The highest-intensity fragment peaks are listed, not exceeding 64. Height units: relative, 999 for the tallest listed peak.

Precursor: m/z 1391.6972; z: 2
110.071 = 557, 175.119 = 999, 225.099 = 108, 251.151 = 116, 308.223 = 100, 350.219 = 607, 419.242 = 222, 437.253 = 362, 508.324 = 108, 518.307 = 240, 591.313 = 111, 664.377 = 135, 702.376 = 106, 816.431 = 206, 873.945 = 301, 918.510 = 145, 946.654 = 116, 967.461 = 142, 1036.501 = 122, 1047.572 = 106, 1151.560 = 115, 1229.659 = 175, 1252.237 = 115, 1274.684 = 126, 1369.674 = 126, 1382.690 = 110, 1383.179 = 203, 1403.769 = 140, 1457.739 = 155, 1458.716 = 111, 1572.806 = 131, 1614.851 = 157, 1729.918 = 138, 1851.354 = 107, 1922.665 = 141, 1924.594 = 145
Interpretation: VLHSVQGEADDLDEARELTLSTIDR
Chance of being right: 90%
Modified residues: none
Calculated monoisotopic mass: 2781.3781 Da
Precursor mass error: +0.6 ppm
Backbone bonds with an ion: 11 of 24
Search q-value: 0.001
Precursor neutral mass: 2781.380 Da
Ions assigned: y_1 175.119; y_5 591.313; y_8 918.510; y_9 1047.572; y_11 1274.684; y_12 1403.769; y_12++ 702.376; y_14++ 816.431; y_15++ 873.945; b_3 350.219; b_4 437.253; b_6 664.377; b_10 1036.501; y_14-NH3 1614.851; b_4-H2O 419.242; b_5-H2O 518.307; precursor-H2O++ 1382.690; precursor-NH3++ 1383.179; internal HS 225.099; internal LH 251.151; H immonium 110.071

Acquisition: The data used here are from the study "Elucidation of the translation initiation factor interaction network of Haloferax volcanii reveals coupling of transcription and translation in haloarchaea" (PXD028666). This sample is of Haloferax volcanii origin. Conditions of this sample: material: cytoplasmic extract, nickel affinity eluate; extract: His6-tag co-affinity isolation, tryptic digest. Proteolysis: trypsin. Run on LTQ Orbitrap Velos, fragmented with HCD.